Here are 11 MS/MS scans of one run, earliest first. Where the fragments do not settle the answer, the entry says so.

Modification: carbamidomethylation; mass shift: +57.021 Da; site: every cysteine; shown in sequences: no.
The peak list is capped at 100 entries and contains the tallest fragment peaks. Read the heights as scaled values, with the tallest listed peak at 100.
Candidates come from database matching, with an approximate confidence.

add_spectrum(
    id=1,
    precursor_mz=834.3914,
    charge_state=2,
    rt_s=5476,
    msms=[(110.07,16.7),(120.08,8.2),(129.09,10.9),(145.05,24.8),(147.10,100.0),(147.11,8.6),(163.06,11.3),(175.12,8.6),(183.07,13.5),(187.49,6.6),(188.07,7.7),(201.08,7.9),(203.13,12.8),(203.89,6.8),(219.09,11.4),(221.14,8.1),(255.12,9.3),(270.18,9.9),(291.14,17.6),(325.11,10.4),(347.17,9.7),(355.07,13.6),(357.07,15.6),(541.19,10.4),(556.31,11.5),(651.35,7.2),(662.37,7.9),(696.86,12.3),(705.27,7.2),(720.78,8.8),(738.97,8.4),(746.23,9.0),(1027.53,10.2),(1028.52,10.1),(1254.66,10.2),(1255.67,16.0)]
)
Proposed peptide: DCHGAVGLWDVGGPAR isolated at M+1 (0.85)
Identified fragments: imm H = 110.07; y13 isotope = 1255.67; y6 = 556.31; y13 = 1254.66; y10 = 1027.53; y1 = 175.12

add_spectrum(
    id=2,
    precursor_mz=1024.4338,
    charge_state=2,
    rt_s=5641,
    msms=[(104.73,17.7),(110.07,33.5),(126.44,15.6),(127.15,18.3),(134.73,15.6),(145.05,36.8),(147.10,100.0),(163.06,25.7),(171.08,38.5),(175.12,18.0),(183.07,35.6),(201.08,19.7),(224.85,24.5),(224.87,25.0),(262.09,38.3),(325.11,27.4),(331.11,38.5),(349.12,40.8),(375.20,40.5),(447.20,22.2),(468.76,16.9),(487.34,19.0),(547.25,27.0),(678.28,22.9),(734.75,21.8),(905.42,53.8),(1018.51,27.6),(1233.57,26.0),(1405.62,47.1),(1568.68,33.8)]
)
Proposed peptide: CTSMYN[+0.9840]GSQIVQMGDAER (0.80) or CTSMYNGSQ[+0.9840]IVQMGDAER (0.05)
Identified fragments, taking the likeliest candidate: y8 = 905.42; y13 = 1405.62; b3 = 349.12; y3 = 375.20; b3-H2O = 331.11; b2 = 262.09; y14 = 1568.68; y9 = 1018.51; y5 = 547.25; y11 = 1233.57; y6 = 678.28; y1 = 175.12

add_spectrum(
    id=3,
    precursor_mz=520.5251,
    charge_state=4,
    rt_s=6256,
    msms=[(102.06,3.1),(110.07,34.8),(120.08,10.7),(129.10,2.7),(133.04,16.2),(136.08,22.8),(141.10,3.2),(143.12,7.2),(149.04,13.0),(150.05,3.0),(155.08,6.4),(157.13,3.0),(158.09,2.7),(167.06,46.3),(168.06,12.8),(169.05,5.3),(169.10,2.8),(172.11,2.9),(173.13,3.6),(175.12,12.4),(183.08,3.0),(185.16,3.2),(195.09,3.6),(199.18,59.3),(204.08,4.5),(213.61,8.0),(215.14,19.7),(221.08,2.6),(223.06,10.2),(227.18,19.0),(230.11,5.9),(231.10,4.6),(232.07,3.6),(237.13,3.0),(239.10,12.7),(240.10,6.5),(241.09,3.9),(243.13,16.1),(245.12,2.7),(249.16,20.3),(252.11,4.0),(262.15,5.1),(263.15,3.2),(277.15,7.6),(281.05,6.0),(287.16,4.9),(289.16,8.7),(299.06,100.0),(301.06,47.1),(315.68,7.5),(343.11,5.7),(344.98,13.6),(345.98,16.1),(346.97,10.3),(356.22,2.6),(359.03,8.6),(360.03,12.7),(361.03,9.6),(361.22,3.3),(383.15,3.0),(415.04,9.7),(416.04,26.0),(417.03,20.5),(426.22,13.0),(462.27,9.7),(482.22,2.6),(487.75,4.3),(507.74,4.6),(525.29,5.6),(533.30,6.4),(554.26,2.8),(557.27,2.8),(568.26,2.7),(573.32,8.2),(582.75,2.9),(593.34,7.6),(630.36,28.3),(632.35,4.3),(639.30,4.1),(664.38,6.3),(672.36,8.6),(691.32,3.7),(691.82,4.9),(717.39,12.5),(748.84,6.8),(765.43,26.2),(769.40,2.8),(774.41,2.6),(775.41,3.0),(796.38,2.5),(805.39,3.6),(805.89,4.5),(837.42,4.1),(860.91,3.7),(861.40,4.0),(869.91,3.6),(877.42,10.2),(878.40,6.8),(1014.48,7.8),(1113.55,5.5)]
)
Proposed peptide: LLLEINHMVHCSPATVSR isolated at M+2 (0.85) or LLLEIN[+0.9840]HMVHCSPATVSR isolated at M+1 (0.15)
Identified fragments, taking the likeliest candidate: a2 = 199.18; imm H = 110.07; y6 = 630.36; b2 = 227.18; imm C(cam) = 133.04; y7 = 717.39; y1 = 175.12; y8 = 877.42; y4 = 462.27; y9 = 1014.48; y6^2+ = 315.68; y5 = 533.30; y10 = 1113.55; y2 = 262.15; y12^2+ isotope = 691.82; y9^2+ = 507.74; y12^2+ = 691.32; y15-NH3^2+ = 860.91; y3 = 361.22; imm E = 102.06; internal-NHM = 383.15; y3-H2O^2+ = 172.11; y10^2+ = 557.27; y1-NH3 = 158.09; y2-NH3 = 245.12; internal-LLE = 356.22; internal-NHMV = 482.22; y14-NH3^2+ = 796.38

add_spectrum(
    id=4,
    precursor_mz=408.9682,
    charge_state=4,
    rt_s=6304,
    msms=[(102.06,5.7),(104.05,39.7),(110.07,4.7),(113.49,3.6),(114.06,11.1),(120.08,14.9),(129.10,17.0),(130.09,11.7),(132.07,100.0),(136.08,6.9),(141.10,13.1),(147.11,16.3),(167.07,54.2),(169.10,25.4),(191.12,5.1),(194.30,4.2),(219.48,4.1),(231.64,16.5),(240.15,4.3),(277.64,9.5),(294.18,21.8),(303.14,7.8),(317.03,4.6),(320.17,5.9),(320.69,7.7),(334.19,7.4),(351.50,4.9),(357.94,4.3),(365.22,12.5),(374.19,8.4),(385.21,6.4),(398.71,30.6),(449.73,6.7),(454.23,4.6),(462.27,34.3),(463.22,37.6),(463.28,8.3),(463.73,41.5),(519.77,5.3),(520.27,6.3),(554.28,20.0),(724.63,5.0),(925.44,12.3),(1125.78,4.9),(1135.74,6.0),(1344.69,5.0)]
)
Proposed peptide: YRPHLEELMPAFK isolated at M+2 (0.99)
Identified fragments: imm M = 104.05; b7^2+ = 463.22; y4 = 462.27; b6^2+ = 398.71; internal-PA = 169.10; y2 = 294.18; b4 = 554.28; y1-H2O = 129.10; y4^2+ = 231.64; y1 = 147.11; imm F = 120.08; internal-PA-CO = 141.10; y3 = 365.22; b7 = 925.44; y1-NH3 = 130.09; b4^2+ = 277.64; b2-NH3 = 303.14; b5^2+ = 334.19; imm Y = 136.08; b8^2+ isotope = 520.27; b2 = 320.17; imm E = 102.06; b8^2+ = 519.77; imm H = 110.07; b7-H2O^2+ = 454.23

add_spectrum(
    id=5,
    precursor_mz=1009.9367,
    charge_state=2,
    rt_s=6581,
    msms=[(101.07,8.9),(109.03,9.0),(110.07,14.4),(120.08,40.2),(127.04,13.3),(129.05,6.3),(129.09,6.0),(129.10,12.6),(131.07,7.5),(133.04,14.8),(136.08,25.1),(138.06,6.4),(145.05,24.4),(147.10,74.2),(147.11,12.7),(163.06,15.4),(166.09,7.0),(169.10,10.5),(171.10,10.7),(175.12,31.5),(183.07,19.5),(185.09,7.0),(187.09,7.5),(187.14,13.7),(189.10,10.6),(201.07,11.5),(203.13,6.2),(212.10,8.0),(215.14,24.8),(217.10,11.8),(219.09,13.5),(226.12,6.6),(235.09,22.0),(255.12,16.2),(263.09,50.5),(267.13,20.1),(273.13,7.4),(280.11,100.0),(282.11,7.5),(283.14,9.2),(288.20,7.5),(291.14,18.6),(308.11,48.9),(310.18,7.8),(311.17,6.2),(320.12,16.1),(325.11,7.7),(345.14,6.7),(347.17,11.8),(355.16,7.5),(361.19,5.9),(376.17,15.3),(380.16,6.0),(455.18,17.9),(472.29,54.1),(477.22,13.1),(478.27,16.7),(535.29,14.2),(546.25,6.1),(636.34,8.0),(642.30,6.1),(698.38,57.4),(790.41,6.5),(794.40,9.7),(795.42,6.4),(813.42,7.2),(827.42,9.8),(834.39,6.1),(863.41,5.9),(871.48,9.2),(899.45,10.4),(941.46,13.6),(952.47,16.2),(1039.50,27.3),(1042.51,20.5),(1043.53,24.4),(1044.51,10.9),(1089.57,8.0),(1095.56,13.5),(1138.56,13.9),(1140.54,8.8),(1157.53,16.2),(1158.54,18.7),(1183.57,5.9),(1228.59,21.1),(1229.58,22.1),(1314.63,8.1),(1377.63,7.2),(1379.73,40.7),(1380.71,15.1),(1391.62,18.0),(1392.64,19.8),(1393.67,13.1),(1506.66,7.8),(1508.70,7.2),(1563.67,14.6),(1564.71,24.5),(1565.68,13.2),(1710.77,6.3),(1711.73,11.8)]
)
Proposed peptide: CFFGDYADTNEPEPSLR isolated at M+1 (0.99)
Identified fragments: a2 = 280.11; y6 = 698.38; y4 = 472.29; b2 = 308.11; imm F = 120.08; y1 = 175.12; imm Y = 136.08; y11 = 1228.59; y9 = 1042.51; y10 isotope = 1158.54; y12 = 1391.62; b3 = 455.18; y10 = 1157.53; internal-FGD = 320.12; a1 = 133.04; y14 = 1563.67; y8 = 941.46; y7 = 827.42; y10-NH3 = 1140.54; y13 = 1506.66; y2 = 288.20; internal-TNE = 345.14; y15 = 1710.77

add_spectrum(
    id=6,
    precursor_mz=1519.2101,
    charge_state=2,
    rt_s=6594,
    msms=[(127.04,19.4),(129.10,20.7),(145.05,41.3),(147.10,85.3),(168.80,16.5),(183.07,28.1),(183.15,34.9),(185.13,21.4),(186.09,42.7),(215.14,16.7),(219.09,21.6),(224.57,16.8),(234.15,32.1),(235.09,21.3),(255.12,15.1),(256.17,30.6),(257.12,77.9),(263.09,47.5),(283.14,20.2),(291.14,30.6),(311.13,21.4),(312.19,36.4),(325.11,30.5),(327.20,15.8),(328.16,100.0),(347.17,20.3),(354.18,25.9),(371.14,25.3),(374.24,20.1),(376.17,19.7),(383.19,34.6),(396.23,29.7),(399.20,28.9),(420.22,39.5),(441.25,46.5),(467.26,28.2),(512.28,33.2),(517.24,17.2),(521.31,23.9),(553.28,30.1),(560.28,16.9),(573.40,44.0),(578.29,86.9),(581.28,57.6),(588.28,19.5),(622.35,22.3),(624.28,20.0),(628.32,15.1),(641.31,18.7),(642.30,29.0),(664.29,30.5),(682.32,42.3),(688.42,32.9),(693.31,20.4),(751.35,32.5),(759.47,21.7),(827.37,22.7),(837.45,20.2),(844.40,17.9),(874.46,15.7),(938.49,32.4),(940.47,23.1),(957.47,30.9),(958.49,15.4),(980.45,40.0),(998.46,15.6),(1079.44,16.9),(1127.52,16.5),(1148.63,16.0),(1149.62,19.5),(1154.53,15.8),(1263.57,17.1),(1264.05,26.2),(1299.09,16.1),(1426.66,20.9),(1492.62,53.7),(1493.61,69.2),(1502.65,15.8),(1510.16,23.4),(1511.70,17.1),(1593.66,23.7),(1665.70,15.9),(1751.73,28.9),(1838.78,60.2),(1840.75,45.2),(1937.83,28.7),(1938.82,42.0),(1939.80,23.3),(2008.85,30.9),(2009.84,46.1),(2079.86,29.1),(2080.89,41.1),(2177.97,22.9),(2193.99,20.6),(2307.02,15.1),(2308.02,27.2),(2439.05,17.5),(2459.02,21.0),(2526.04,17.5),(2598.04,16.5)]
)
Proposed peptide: GQAAIASMNLAAVSSATPCRPCEDGTWSK isolated at M+1 (0.98)
Identified fragments: b4 = 328.16; y5 = 578.29; b3 = 257.12; y12 isotope = 1493.61; y16 = 1838.78; y12 = 1492.62; b5 = 441.25; y18 isotope = 2009.84; b2 = 186.09; y17 isotope = 1938.82; y3 = 420.22; b6 = 512.28; y2 = 234.15; b10 = 957.47; y18 = 2008.85; internal-AAI = 256.17; y15 = 1751.73; y17 = 1937.83; y21 isotope = 2308.02; y13 = 1593.66; precursor-NH3^2+ = 1510.16; b10-NH3 = 940.47; b9-NH3 = 827.37; b4-NH3 = 311.13; y1-H2O = 129.10; y6 = 693.31; b9 = 844.40; y9 = 1079.44; y5-H2O = 560.28; internal-AAIA = 327.20; y21 = 2307.02

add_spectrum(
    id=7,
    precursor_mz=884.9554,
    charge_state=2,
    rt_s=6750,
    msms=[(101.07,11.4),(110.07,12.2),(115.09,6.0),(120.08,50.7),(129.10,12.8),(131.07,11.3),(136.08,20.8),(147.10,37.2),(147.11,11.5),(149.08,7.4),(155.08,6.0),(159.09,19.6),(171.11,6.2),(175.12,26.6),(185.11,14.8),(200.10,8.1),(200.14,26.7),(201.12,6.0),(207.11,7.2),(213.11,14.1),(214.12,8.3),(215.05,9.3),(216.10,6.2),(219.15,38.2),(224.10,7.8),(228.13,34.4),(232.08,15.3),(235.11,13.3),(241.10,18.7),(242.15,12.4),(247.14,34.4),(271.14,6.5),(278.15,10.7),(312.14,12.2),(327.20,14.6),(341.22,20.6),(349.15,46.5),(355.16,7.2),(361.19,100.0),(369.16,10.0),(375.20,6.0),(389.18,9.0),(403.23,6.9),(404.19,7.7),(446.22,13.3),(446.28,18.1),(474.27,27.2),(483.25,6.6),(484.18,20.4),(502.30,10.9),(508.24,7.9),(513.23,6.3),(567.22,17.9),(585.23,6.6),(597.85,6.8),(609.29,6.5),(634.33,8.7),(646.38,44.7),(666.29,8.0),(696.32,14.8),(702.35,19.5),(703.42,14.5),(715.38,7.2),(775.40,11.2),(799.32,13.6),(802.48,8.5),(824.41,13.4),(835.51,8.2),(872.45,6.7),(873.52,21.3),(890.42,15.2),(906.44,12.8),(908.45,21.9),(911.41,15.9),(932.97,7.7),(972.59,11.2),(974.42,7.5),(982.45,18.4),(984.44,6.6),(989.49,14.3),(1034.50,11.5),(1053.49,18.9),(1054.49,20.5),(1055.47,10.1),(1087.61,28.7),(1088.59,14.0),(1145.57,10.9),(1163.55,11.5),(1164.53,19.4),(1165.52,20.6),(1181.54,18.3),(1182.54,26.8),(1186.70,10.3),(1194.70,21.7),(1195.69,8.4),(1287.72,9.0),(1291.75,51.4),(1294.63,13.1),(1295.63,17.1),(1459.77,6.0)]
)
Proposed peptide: FVNLIQAASQSTTEMK isolated at M+1 (0.99)
Identified fragments: b3 = 361.19; imm F = 120.08; a2 = 219.15; b2 = 247.14; b4 = 474.27; y11 isotope = 1182.54; y11-NH3 isotope = 1165.52; internal-NLI = 341.22; y10 isotope = 1054.49; y11-NH3 = 1164.53; y10 = 1053.49; y9 = 982.45; y11 = 1181.54; a4 = 446.28; y12 isotope = 1295.63; y8 = 911.41; y6 = 696.32; internal-VNL = 327.20; y12 = 1294.63; y1-H2O = 129.10; y1 = 147.11; imm Q = 101.07; y2 = 278.15; y3-H2O = 389.18; y4 = 508.24; y5 = 609.29; internal-QAA = 271.14

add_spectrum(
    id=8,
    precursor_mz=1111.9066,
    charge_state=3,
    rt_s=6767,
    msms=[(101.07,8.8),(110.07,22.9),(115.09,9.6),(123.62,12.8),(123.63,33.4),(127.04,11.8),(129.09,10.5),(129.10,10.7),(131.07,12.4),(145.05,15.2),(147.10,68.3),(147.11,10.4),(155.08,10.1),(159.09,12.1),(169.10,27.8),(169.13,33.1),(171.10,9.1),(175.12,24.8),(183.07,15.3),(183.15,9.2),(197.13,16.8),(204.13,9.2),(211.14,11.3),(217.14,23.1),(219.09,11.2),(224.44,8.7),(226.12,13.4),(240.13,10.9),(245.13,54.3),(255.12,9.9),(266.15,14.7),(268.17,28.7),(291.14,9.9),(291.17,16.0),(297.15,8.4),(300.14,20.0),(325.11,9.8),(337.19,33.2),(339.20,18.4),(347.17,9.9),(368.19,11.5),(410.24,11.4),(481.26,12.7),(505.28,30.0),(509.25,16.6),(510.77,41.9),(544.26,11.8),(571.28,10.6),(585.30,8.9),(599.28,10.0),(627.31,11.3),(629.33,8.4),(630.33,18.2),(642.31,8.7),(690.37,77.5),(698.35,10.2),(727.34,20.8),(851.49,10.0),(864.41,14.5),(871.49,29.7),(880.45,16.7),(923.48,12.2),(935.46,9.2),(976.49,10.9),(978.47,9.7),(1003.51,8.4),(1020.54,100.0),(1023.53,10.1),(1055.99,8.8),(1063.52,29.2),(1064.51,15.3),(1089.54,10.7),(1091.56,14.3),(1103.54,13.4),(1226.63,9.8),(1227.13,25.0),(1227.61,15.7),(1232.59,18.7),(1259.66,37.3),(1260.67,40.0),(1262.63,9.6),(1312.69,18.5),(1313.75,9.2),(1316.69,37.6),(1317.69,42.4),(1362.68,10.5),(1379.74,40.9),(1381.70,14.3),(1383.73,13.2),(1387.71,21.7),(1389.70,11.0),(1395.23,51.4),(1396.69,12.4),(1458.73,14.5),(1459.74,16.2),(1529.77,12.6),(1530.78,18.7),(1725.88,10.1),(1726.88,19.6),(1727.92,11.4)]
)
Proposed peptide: LMMPAPPAAPGSSGAAAQPVAAAGPAAPPALAHGAMR isolated at M+2 (0.85)
Identified fragments: y10 = 1020.54; b2 = 245.13; y14 isotope = 1317.69; y10^2+ = 510.77; y13 isotope = 1260.67; y14 = 1316.69; y13 = 1259.66; internal-APPA = 337.19; internal-PAPPAA = 505.28; internal-PVA = 268.17; y28^2+ isotope = 1227.13; y1 = 175.12; a2 = 217.14; imm H = 110.07; y15 = 1387.71; internal-MPA = 300.14; y17 isotope = 1530.78; internal-PVAA = 339.20; y13^2+ = 630.33; b9 = 880.45; internal-PAP = 266.15; y11 = 1091.56; b12-H2O = 1103.54; internal-APG = 226.12; y17 = 1529.77; y9 = 923.48; b5 = 544.26; internal-AAQP = 368.19; internal-PVAAA = 410.24; internal-PAA = 240.13; y5 = 571.28; y28^2+ = 1226.63; imm Q = 101.07; y6 = 642.31; y10-NH3 = 1003.51; internal-AQP = 297.15

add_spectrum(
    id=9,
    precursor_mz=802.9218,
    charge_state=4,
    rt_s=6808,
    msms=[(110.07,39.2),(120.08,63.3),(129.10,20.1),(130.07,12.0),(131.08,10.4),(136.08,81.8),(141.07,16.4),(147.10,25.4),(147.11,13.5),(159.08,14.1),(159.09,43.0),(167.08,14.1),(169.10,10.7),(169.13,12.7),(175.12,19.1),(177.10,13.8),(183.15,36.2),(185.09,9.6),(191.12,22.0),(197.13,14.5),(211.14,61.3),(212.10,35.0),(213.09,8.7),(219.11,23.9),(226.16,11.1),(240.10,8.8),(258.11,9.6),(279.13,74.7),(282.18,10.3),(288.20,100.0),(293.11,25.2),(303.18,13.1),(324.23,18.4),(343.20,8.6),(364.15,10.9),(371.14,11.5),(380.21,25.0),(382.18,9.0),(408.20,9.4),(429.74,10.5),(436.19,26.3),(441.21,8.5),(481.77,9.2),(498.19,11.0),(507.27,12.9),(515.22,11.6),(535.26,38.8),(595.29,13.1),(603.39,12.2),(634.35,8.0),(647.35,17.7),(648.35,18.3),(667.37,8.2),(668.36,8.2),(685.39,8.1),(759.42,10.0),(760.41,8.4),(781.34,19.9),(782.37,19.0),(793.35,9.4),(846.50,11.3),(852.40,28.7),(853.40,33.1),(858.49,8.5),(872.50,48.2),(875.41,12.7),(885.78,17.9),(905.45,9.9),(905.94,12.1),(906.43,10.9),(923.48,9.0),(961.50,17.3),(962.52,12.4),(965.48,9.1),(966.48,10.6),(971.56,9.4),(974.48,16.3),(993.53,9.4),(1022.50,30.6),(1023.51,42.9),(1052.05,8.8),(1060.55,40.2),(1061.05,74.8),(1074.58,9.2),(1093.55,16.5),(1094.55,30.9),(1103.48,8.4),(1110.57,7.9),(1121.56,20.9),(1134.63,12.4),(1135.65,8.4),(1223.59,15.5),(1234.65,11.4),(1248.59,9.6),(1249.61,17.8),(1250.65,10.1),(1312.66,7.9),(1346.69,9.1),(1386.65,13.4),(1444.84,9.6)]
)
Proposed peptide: ASAPLLPSN[+0.9840]HVPTITTYGHDYVPKPFDLR isolated at M+1 (0.45) or ASAPLLPSNHVPTITTYGHDYVPKPFDLR isolated at M+2 (0.45)
Identified fragments, taking the likeliest candidate: y2 = 288.20; imm Y = 136.08; y18^2+ isotope = 1061.05; imm F = 120.08; y7 = 872.50; y18^2+ = 1060.55; imm H = 110.07; b3-H2O = 212.10; y1 = 175.12; internal-PLL = 324.23; y23^3+ = 885.78; y5 = 647.35; y16^2+ = 961.50; b2-H2O = 141.07; b2 = 159.08; y9 = 1134.63; a2 = 131.08; internal-APL = 282.18; y8 = 971.56; y26^3+ = 993.53; y24^3+ = 923.48; y18-NH3^2+ = 1052.05

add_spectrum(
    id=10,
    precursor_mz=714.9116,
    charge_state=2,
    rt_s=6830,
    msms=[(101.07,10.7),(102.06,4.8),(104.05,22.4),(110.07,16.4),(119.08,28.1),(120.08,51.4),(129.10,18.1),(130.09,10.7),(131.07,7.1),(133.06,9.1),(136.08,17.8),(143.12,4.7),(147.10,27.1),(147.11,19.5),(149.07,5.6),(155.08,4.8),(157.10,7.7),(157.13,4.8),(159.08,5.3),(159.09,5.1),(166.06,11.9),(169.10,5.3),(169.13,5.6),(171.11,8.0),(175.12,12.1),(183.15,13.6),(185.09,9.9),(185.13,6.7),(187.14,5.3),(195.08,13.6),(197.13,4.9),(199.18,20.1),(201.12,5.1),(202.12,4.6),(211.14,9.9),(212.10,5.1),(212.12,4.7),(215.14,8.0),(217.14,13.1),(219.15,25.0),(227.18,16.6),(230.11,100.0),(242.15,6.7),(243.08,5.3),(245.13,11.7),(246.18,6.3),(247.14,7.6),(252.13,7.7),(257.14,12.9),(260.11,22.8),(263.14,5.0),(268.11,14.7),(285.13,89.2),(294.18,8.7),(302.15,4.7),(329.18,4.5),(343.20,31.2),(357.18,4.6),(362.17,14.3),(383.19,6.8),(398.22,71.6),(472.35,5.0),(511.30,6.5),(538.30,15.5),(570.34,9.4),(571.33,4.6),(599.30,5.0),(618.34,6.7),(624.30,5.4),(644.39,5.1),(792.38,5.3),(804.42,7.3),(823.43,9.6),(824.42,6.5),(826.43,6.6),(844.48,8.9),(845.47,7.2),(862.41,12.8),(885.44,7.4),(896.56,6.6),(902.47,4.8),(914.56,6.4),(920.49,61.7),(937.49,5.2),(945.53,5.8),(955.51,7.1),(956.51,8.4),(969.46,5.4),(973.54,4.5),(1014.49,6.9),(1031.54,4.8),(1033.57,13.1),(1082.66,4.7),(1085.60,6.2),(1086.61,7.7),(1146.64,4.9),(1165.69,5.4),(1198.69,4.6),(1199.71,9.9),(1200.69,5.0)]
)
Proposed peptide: TQLLQEAGDLLVK isolated at M+1 (0.99)
Identified fragments: b2 = 230.11; b3 = 343.20; y1 = 147.11; y1-H2O = 129.10; imm Q = 101.07; y1-NH3 = 130.09; b8-H2O = 823.43; y8 = 844.48; y9-NH3 isotope = 956.51; y9-NH3 = 955.51; b8-NH3 = 824.42; y2 = 246.18; b2-H2O = 212.10; y6 = 644.39; y4 = 472.35; imm E = 102.06; y11 = 1198.69; a2 = 202.12

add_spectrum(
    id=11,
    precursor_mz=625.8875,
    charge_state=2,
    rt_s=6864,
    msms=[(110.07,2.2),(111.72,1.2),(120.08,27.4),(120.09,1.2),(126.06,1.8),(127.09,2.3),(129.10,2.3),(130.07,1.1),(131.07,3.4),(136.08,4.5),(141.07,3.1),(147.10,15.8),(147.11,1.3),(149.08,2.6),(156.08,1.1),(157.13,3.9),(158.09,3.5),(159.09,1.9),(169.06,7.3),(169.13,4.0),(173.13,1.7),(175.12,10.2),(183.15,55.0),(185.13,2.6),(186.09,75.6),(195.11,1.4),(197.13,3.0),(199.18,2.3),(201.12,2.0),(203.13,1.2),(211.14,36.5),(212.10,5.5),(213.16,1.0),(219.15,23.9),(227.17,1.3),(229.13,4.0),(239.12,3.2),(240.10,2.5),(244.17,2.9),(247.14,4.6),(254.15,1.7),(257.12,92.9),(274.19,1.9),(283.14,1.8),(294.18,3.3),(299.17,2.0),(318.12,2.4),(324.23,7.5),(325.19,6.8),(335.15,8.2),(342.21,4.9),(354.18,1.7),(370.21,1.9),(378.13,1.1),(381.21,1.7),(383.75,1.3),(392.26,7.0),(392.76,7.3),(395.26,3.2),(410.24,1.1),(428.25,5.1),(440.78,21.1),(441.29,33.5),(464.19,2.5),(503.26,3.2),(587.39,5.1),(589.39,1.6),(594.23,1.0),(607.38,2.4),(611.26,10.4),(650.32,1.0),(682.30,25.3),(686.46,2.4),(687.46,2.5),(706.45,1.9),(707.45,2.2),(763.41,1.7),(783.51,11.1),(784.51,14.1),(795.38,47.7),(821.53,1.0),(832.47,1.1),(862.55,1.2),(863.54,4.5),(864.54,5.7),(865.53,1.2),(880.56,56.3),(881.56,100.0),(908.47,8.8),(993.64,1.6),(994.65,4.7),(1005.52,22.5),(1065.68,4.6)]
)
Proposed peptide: ANALPPVSLLVR isolated at M+1 (0.99)
Identified fragments: y8 isotope = 881.56; b3 = 257.12; b2 = 186.09; y8 = 880.56; y8^2+ isotope = 441.29; y8^2+ = 440.78; y7 isotope = 784.51; y7 = 783.51; y1 = 175.12; b2-NH3 = 169.06; y7^2+ isotope = 392.76; y7^2+ = 392.26; y5 = 587.39; a4 = 342.21; y9 isotope = 994.65; a3 = 229.13; a2 = 158.09; internal-PPV = 294.18; b3-H2O = 239.12; y6 isotope = 687.46; b3-NH3 = 240.10; internal-PPVSLL = 607.38; y6 = 686.46; internal-NAL = 299.17; b4 = 370.21; y2 = 274.19; internal-PPVS = 381.21; y9 = 993.64; y8-H2O = 862.55

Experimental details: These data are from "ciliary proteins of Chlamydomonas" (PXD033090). Species of origin: Chlamydomonas reinhardtii. The study asks how different transition zone proteins control the protein composition of cilia in Chlamydomonas reinhardtii. Cilia were isolated from wild type and three transition zone mutants (tctn1, cep290, nphp4) and profiled by label-free proteomics. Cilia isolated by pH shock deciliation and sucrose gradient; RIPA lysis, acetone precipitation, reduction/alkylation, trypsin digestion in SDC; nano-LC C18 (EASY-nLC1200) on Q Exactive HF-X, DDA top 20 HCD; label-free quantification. The sample: strain: 21gr (CC-1690, mt+); genotype: wild type; material: cilia. The peptides come from proteins digested with trypsin. Peptide fragmentation: HCD.